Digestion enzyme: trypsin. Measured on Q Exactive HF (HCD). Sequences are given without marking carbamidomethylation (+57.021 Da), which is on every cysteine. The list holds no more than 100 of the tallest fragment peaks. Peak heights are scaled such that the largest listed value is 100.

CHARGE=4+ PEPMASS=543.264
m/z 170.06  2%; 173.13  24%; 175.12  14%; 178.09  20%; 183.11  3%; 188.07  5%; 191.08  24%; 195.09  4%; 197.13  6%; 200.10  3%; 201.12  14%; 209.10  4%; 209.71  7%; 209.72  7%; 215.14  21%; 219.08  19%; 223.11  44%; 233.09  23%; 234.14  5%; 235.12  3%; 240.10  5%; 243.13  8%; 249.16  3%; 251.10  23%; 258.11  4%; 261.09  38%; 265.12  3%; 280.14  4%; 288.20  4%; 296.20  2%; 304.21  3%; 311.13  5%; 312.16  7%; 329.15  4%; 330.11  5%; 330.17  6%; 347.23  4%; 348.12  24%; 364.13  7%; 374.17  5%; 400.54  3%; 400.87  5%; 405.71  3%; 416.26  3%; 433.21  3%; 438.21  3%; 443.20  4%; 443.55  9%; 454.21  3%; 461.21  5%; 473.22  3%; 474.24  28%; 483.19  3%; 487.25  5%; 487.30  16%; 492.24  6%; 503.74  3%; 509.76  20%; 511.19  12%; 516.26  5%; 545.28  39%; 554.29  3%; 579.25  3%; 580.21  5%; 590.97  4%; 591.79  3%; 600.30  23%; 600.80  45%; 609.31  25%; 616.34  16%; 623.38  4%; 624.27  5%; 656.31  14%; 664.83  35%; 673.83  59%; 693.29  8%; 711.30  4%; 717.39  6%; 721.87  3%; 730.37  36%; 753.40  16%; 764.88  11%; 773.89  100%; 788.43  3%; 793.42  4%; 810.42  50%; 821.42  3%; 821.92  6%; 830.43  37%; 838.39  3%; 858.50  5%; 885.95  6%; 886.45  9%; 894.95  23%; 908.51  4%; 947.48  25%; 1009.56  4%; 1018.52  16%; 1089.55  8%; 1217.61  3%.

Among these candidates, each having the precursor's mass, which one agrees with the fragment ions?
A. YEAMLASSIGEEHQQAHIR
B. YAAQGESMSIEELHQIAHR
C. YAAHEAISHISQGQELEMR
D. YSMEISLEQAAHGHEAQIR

(D)
Matched b and y ions per candidate: 4 for A, 1 for B, 2 for C and 27 for D.

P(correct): 0.99
Annotation: 173.13 = IS-CO internal, 175.12 = y1, 183.11 = IS-H2O internal, 191.08 = SM-CO internal, 195.09 = HG internal, 200.10 = QA internal, 201.12 = IS internal, 209.10 = AH internal, 215.14 = EI-CO internal, 219.08 = SM internal, 223.11 = a2, 233.09 = b2-H2O, 240.10 = EQ-H2O internal, 243.13 = EI internal, 251.10 = b2, 258.11 = EQ internal, 261.09 = ME internal, 280.14 = AAH internal, 288.20 = y2, 311.13 = EQA-H2O internal, 312.16 = EIS-H2O internal, 329.15 = EQA internal, 330.11 = SME-H2O internal, 330.17 = EIS internal, 348.12 = SME internal, 364.13 = b3-H2O, 374.17 = MEI internal, 405.71 = y7++, 416.26 = y3, 461.21 = SMEI internal, 474.24 = y8++, 483.19 = a4, 487.25 = y13+++, 487.30 = y4, 509.76 = y9++, 511.19 = b4, 516.26 = y14+++, 545.28 = y10++, 600.30 = y11-H2O++, 600.80 = y11-NH3++, 609.31 = y11++, 616.34 = y5, 624.27 = b5, 664.83 = y12-H2O++, 673.83 = y12++, 693.29 = b6-H2O, 711.30 = b6, 721.87 = y13-NH3++, 730.37 = y13++, 753.40 = y6, 764.88 = y14-H2O++, 773.89 = y14++, 810.42 = y7, 821.42 = y15-H2O++, 821.92 = y15-NH3++, 830.43 = y15++, 885.95 = y16-H2O++, 886.45 = y16-H2O++ 13C, 894.95 = y16++, 947.48 = y8, 1018.52 = y9, 1089.55 = y10, 1217.61 = y11